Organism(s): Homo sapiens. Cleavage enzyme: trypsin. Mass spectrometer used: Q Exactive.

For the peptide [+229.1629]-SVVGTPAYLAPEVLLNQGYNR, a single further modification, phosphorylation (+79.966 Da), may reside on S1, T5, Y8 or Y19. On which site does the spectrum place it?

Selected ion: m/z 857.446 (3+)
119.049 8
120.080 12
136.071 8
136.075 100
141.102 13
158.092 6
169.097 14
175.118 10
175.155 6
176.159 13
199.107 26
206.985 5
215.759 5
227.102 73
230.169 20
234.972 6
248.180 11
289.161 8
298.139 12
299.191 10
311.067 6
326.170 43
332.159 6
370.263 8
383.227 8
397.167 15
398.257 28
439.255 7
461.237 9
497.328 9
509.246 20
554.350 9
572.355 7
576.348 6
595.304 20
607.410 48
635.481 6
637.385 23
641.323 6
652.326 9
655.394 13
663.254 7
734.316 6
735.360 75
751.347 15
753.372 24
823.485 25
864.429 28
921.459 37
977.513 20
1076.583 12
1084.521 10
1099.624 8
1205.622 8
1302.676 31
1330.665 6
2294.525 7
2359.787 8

It sits on S1: [+229.1629]-S[+79.9663]VVGTPAYLAPEVLLNQGYNR. It is S1, and not T5, that fits b1 at 397.167, b3 at 595.304 and b4 at 652.326. Looking at b3 at 595.304, b5 at 753.372 and b7 at 921.459, the match is with S1, not with Y8. S1 accounts for y7 at 864.429, b7 at 921.459 and y11 at 1302.676, which Y19 cannot do.

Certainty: firm, 99%
Annotation:
| m/z | ion |
|---|---|
| 136.075 | imm Y |
| 141.102 | int PA-CO |
| 158.092 | y1-NH3 |
| 169.097 | int PA |
| 175.118 | y1 |
| 199.107 | int TP |
| 227.102 | int PE |
| 230.169 | cleaved tag |
| 289.161 | y2 |
| 298.139 | int APE |
| 326.170 | int PEV |
| 332.159 | int PAY |
| 397.167 | b1 |
| 398.257 | b2-H3PO4 |
| 439.255 | int PEVL |
| 497.328 | b3-H3PO4 |
| 509.246 | y4 |
| 554.350 | b4-H3PO4 |
| 595.304 | b3 |
| 652.326 | b4 |
| 655.394 | b5-H3PO4 |
| 734.316 | y6-NH3 |
| 735.360 | b5-H2O |
| 751.347 | y6 |
| 753.372 | b5 |
| 823.485 | b7-H3PO4 |
| 864.429 | y7 |
| 921.459 | b7 |
| 977.513 | y8 |
| 1076.583 | y9 |
| 1084.521 | b8 |
| 1099.624 | b9-H3PO4 |
| 1205.622 | y10 |
| 1302.676 | y11 |